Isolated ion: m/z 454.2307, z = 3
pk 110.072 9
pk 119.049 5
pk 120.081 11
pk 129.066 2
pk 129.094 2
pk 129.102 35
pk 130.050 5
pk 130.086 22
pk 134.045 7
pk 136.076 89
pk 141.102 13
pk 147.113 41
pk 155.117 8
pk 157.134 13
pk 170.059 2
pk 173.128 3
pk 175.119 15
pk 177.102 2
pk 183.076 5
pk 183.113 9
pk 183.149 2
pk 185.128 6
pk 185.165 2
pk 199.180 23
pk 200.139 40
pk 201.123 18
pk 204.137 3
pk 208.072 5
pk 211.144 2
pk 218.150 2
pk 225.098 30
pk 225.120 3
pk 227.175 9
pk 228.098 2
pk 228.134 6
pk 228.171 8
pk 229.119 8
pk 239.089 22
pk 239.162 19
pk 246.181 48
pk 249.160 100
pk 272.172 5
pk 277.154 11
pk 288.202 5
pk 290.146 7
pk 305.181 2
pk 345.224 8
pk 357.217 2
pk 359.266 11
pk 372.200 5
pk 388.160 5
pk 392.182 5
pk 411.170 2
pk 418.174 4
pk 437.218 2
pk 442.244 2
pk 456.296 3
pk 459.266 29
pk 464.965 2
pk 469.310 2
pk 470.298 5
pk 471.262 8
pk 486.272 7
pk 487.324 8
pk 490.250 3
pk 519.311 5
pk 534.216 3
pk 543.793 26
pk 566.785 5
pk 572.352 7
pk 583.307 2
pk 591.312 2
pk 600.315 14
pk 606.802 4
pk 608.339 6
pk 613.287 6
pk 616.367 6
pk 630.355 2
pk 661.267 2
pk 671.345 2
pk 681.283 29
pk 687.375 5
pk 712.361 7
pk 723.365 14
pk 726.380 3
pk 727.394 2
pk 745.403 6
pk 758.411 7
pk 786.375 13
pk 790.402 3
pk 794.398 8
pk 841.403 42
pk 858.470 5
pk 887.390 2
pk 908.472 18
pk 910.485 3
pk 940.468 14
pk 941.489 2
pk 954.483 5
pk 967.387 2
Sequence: N(deam)ISHYEEQLVK [high]
Monoisotopic mass: 1359.6670 Da
Mass error: +2.4 ppm
Intensity explained: 32%
Bond coverage: 8 of 10
Protein match: cAMP-dependent protein kinase type II-alpha regulatory subunit (PRKAR2A, P13861)
Protein positions: 381-391
Species: Homo sapiens
Measured neutral mass: 1359.670 Da
Residues whose order the peaks leave open: N1-I2, S3-H4
Fragment matches: 136.076 imm(Y) | 246.181 y2 | 147.113 y1 | 129.102 y1-18 | 130.086 y1-17 | 908.472 y7 | 201.123 a2 | 359.266 y3 | 110.072 imm(H) | 229.119 b2 | 487.324 y4 | 228.171 y2-18 | 616.367 y5 | 745.403 y6 | 388.160 SHY internal | 566.785 y9(2+) | 470.298 y4-17 | 469.310 y4-18 | 727.394 y6-18

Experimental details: Taxonomy: Homo sapiens. Enzyme: trypsin. Fragmentation used: HCD.